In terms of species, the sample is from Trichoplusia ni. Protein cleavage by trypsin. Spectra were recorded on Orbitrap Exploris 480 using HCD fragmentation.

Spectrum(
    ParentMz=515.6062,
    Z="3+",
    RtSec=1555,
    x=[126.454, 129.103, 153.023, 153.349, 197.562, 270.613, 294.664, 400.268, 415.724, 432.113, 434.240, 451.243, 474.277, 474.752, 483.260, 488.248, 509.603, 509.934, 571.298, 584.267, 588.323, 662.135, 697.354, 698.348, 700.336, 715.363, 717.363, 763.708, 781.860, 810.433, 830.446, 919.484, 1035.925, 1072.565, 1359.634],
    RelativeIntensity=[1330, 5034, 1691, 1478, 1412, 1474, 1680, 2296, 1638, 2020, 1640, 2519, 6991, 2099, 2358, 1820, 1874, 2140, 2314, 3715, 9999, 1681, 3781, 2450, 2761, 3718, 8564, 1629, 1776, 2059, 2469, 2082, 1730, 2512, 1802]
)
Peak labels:
  588.323 y6
  717.363 y7
  474.277 y5
  129.103 y1-H2O
  697.354 b6-H2O
  715.363 b6
  584.267 b5-H2O
  700.336 y7-NH3
  1072.565 y10
  830.446 y8
  571.298 y6-NH3
  509.934 parent-NH3(3+)
  810.433 b7-H2O
  509.603 parent-H2O(3+)
  294.664 y6(2+)
  415.724 y8(2+)
Possible identities: {"ENKTEILENGGRGK": 0.90}
Modified residues: none | Chemical formula: C63H109N21O24 | Error: +0.9 ppm | Explained intensity: 63% | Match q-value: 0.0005 | Organism: Trichoplusia ni | Observed mass: 1543.797 Da | Residues the ladder does not order: E1-T4, E5-I6, G10-K14